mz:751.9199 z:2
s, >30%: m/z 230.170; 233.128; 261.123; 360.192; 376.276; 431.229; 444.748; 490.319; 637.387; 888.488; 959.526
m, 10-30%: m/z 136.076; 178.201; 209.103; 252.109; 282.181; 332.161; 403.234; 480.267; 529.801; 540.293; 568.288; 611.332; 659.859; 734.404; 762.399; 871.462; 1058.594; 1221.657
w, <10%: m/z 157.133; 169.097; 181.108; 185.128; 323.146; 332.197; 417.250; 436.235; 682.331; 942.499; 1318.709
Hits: {"IAPYVAHNFNK(tmt)": "99%"}
Elemental formula: C68[13C]4H108N17[15N]O17; Calculated mass: 1501.8244 Da; Matched intensity: 93%; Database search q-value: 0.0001; Observed mass: 1501.825 Da
Ions assigned: int PY (261.123) | y5+ (888.488) | y3+ (637.387) | y6+ (959.526) | int PY-CO (233.128) | y2+ (490.319) | int PYV (360.192) | cleaved tag (230.170) | y1+ (376.276) | y5++ (444.748) | int APYV (431.229) | y9++ (659.859) | y7+ (1058.594) | b7-H2O+ (734.404) | int AH (209.103) | int APY (332.161) | int HN (252.109) | y6++ (480.267) | y8+ (1221.657) | y5-NH3+ (871.462) | int PYVAH (568.288) | Y immonium (136.076) | b3+ (282.181) | y8++ (611.332) | y7++ (529.801) | int AHN (323.146) | y5-NH3++ (436.235) | y6-NH3+ (942.499) | int PYVAHN (682.331) | b2+ (185.128) | y9+ (1318.709) | a2+ (157.133) | int AP (169.097) | int AH-CO (181.108)

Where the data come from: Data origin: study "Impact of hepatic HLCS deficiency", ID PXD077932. Sample species: Mus musculus. Sample details: run type: fraction series; material: liver; genotype: Hlcs floxed; time: 24 h fasted; tmt mix: eGFP-injected control and iCre-injected Hlcs liver knockout; fraction: 5. Enzyme used for proteolysis: trypsin. Mass spectrometer Orbitrap Fusion Lumos, fragmentation HCD.